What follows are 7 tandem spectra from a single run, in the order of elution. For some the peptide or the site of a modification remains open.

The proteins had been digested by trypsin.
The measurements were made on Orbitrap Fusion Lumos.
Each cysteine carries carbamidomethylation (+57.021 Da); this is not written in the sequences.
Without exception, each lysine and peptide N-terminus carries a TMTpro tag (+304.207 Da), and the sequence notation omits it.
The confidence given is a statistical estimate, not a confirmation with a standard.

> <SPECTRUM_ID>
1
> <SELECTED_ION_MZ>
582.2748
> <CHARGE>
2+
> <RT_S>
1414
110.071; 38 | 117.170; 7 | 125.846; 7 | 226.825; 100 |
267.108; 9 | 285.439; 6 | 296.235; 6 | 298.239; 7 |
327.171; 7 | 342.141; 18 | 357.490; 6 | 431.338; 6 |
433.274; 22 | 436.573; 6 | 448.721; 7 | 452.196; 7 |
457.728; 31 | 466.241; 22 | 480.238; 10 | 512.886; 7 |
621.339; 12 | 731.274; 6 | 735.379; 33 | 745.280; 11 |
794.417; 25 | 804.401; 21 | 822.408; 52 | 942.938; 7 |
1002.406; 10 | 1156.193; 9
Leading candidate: QMGNSHEG
Probability correct: 75%
Assigned peaks:
mz,ion
110.071,imm(H)
267.108,int(HE)
342.141,y3
433.274,b1
480.238,b6²⁺
621.339,b3
731.274,y7
735.379,b4
794.417,a5
804.401,b5-H2O
822.408,b5

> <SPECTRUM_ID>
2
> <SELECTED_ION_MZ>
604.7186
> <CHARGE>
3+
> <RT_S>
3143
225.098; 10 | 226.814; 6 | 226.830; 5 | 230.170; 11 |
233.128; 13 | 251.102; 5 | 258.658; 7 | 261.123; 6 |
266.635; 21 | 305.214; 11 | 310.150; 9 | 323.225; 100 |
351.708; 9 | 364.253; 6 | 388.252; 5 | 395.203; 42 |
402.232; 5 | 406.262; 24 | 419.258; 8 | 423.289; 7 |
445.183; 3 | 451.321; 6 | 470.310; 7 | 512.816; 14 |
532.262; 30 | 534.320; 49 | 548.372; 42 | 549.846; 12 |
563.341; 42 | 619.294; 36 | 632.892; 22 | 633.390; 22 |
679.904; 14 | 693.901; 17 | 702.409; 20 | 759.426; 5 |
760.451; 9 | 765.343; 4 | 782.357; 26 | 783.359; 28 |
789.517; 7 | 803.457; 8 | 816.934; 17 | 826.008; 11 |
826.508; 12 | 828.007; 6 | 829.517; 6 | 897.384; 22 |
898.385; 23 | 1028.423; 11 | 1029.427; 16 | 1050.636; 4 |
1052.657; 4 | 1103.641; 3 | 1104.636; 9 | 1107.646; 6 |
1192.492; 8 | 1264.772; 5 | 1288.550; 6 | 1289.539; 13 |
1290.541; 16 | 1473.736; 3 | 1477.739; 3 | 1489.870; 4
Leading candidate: TTKLPDPK
Probability correct: 70%
Assigned peaks:
mz,ion
305.214,tag ion
406.262,b1
451.321,y1
470.310,b3²⁺
548.372,y2
632.892,b6²⁺
633.390,b6²⁺+i
760.451,y4
1264.772,b6

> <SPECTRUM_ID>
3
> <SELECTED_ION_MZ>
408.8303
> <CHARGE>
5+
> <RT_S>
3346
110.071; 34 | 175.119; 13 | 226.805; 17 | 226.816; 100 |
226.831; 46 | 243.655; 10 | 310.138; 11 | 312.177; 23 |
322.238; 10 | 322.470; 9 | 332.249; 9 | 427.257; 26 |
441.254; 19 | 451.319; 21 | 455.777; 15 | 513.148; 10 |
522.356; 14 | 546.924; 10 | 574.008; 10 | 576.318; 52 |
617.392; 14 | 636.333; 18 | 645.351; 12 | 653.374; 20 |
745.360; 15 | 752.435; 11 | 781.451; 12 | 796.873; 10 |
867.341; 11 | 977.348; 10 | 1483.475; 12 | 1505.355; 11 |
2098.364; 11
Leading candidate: RMFAAVGNHVVELHR
Probability correct: 90%
Mods: only the fixed ones
Calculated mass: 2039.1172 Da
Order not shown by the fragments: R1-A5, V6-N8, V11-L13
Assigned peaks:
mz,ion
110.071,imm(H)
175.119,y1
312.177,y2
441.254,b5²⁺
576.318,b8²⁺
636.333,b9-NH3²⁺
653.374,y5
752.435,y6

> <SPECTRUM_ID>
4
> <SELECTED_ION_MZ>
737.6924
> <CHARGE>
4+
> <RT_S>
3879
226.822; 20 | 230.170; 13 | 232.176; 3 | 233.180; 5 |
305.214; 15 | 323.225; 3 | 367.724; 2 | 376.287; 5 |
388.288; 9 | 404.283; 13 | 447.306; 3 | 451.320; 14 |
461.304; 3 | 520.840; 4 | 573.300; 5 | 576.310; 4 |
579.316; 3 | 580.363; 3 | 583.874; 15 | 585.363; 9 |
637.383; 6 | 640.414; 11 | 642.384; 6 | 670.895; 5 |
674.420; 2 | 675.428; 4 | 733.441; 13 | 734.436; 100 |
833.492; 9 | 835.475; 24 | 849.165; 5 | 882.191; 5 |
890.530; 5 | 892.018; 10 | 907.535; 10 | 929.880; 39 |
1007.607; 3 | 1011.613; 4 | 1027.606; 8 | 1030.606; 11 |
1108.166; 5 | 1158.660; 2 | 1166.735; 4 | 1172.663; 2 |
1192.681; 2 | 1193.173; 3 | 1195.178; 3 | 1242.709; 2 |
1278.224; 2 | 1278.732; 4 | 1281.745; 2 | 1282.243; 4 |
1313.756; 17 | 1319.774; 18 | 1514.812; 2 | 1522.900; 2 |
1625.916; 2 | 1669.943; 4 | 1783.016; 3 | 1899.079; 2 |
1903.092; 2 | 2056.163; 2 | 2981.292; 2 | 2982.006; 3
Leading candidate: AGTAQKLILNM(ox)LSTGLM(ox)IK
Probability correct: 25%
Assigned peaks:
mz,ion
305.214,tag ion
451.320,y1
835.475,y12²⁺
892.018,y13²⁺
1108.166,y14²⁺
1192.681,b17²⁺
1193.173,b17²⁺+i
1278.224,y18-NH3²⁺
1278.732,y18-NH3²⁺+i
1669.943,y12
1783.016,y13

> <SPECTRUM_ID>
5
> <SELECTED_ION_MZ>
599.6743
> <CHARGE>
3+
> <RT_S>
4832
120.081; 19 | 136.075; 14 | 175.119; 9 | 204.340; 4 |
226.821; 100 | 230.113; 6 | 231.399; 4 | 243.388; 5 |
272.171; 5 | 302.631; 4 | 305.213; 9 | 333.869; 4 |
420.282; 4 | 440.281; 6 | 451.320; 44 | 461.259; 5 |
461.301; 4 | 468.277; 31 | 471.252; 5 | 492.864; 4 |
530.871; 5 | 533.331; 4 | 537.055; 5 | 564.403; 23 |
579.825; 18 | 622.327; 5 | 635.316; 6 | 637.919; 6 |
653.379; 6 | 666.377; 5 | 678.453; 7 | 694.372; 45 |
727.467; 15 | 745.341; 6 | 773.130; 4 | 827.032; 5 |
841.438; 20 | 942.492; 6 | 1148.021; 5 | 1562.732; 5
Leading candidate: YPEFTQYLK
Probability correct: 98%
Mods: only the fixed ones
Calculated mass: 1796.0006 Da
Order not shown by the fragments: P2-E3
Assigned peaks:
mz,ion
120.081,imm(F)
136.075,imm(Y)
230.113,int(TQ)
305.213,tag ion
440.281,a1
451.320,y1
468.277,b1
564.403,y2
666.377,a3
694.372,b3
727.467,y3
841.438,b4
942.492,b5

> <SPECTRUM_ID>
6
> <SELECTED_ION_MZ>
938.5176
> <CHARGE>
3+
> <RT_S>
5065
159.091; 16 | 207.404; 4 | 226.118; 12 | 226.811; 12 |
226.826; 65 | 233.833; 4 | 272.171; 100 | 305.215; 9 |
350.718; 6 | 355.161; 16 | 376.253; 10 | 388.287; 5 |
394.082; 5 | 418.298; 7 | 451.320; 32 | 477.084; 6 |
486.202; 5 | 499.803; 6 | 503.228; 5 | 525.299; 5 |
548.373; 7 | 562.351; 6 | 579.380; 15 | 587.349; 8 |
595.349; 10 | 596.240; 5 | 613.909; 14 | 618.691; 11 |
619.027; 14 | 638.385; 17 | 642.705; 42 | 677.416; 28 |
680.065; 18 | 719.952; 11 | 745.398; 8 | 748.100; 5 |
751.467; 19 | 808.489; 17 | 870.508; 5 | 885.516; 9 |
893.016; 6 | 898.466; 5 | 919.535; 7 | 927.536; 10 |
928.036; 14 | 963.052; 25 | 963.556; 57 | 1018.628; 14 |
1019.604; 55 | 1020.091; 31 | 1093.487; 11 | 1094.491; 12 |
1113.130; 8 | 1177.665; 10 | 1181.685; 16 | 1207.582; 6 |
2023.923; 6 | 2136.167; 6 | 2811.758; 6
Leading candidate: YGIIGPIYPQEMQPETLQK
Probability correct: 99%
Mods: only the fixed ones
Calculated mass: 2812.5330 Da
Order not shown by the fragments: Y1-G2, P6-I7, P9-Q13, P14-L17
Assigned peaks:
mz,ion
305.215,tag ion
355.161,int(PQE)
451.320,y1
486.202,int(PQEM)
525.299,b2
562.351,y2-NH3
579.380,y2
638.385,b3
751.467,b4
808.489,b5
898.466,y12²⁺
1018.628,b7
1019.604,y6
1181.685,b8

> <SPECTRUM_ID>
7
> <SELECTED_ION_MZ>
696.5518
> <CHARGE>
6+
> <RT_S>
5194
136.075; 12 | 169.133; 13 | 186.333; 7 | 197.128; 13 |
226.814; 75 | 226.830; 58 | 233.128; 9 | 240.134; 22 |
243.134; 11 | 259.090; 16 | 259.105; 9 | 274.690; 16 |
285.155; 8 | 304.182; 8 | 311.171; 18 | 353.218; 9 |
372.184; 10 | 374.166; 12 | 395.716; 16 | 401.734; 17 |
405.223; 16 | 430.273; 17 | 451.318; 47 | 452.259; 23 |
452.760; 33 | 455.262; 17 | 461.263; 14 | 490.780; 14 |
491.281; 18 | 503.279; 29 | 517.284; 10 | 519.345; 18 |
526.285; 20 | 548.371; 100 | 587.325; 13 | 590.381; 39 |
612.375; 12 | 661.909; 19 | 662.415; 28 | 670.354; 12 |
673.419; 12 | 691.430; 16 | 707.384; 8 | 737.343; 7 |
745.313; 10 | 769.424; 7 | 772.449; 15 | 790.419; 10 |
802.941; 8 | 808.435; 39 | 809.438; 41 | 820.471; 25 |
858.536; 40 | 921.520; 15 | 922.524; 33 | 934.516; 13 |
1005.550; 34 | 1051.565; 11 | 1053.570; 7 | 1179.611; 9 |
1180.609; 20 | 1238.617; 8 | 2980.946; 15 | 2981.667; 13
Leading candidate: TIATENAPAAIGPYVQGVDLGNM(ox)IITSGQIPVNPK
Probability correct: 90%
Mods: oxidation on M23
Calculated mass: 4173.2641 Da
Order not shown by the fragments: T1-I2, P8-I30, P31-V32
Assigned peaks:
mz,ion
136.075,imm(Y)
240.134,int(APA)
274.690,y2²⁺
285.155,int(VQG)
311.171,int(PVN)
353.218,int(PAAI)
374.166,int(TSGQ)
451.318,y1
519.345,b2
548.371,y2
590.381,b3
662.415,y3
673.419,b4-H2O
691.430,b4
820.471,b5
858.536,y5
934.516,b6
1005.550,b7